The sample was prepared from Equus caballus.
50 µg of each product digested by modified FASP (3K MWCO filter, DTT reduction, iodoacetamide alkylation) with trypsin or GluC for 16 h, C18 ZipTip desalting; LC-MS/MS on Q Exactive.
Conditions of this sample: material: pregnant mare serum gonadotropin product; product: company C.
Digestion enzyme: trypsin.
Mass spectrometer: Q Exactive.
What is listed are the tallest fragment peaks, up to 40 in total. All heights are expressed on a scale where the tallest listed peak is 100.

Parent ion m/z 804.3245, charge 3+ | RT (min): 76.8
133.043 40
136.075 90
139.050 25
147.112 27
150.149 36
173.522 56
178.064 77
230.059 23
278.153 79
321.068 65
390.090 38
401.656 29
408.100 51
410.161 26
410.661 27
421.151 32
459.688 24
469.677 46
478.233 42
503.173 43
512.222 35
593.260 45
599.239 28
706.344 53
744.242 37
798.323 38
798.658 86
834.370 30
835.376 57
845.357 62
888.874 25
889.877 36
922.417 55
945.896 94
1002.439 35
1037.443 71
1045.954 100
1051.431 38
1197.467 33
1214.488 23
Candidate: unassigned